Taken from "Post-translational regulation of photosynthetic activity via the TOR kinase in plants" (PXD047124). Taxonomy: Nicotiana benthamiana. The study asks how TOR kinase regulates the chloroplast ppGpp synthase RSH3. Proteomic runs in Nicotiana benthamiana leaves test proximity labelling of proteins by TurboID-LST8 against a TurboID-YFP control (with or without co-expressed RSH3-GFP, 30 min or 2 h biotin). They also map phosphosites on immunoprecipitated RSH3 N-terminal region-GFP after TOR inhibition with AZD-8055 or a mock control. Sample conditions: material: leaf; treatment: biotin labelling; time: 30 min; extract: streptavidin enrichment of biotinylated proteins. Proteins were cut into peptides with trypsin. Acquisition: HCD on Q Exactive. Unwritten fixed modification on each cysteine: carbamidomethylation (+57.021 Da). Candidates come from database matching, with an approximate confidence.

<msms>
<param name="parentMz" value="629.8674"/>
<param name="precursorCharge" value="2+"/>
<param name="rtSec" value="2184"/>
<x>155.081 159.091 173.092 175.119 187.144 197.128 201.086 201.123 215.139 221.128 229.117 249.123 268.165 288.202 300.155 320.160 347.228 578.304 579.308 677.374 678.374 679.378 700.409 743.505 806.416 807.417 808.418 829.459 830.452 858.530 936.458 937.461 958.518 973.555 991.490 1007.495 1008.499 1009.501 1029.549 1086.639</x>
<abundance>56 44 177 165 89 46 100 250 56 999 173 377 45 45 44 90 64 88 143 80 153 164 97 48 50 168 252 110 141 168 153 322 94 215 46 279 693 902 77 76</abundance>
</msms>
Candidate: ATLDN[Deamidated]GLLLTVK
Assignment confidence: 90%
Alternatives: none
Modifications: deamidation on N5
Molecular formula: C56H99N13O19
Error: +1.8 ppm
Share of listed intensity explained: 12%
Cleavages seen: 5 of 11
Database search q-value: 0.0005
Neutral mass: 1257.720 Da
Residues the ladder does not order: A1-T2, G6-L9, T10-K12
Ions assigned:
m/z 973.555: y9
m/z 173.092: b2
m/z 858.530: y8
m/z 1086.639: y10
m/z 347.228: y3
m/z 155.081: b2-H2O
m/z 743.505: y7
m/z 268.165: b3-H2O